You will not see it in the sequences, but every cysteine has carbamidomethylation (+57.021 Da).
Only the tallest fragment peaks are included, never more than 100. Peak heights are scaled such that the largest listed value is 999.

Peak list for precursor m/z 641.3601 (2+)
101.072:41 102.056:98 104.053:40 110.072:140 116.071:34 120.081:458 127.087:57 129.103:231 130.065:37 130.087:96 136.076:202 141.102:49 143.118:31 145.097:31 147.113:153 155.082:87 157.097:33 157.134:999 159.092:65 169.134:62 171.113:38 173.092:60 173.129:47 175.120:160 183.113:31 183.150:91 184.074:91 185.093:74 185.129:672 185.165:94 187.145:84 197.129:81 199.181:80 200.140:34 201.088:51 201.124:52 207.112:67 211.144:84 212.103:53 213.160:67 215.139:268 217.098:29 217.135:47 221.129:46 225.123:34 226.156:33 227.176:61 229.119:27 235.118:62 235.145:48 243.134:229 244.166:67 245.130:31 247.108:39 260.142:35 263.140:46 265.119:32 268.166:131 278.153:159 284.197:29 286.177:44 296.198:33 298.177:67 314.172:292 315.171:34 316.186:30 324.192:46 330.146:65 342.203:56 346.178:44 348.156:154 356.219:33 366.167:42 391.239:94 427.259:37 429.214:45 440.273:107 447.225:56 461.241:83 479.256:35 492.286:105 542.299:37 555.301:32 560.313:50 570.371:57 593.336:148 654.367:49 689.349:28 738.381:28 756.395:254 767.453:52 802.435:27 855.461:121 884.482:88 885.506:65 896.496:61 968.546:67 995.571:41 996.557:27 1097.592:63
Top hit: ALELVYTTLMK, very high, 99%
PTMs: none
Error: +0.5 ppm
Bond coverage: 9 of 10
Protein match: Topisomerase II associated protein (NCU06540, Q7S9I6)
Location: 533-543
Explained peaks: 157.13 [a2]; 185.13 [b2]; 314.17 [b3]; 756.40 [y6]; 129.10 [y1-H2O]; 136.08 [imm(Y)]; 278.15 [y2]; 348.16 [int. YTT-H2O]; 147.11 [y1]; 593.34 [y5]; 855.46 [y7]; 492.29 [y4]; 102.06 [imm(E)]; 130.09 [y1-NH3]; 391.24 [y3]; 968.55 [y8]; 298.18 [int. TTL-H2O]; 1097.59 [y9]; 342.20 [int. ELV]; 447.23 [int. TTLM]; 324.19 [int. ELV-H2O]; 346.18 [int. TLM]; 286.18 [a3]; 366.17 [int. YTT]; 104.05 [imm(M)]; 427.26 [b4]; 260.14 [y2-H2O]; 356.22 [int. LEL]; 316.19 [int. TTL]; 738.38 [y6-H2O]

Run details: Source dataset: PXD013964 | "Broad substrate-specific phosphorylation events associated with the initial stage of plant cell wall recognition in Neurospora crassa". The sample analysed here came from Neurospora crassa. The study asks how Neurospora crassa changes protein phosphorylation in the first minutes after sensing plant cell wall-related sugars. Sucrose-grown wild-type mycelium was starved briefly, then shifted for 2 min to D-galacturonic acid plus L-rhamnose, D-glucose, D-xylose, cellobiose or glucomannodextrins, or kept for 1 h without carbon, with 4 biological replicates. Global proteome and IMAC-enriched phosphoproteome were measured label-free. Experimental condition: strain: FGSC 2489; genotype: wild type; medium: Vogel's salts, pre-grown on 2% sucrose; treatment: D-galacturonic acid + L-rhamnose; dose: 1 mM each; time: 2 minute. Digestion: trypsin. Acquired on Q Exactive.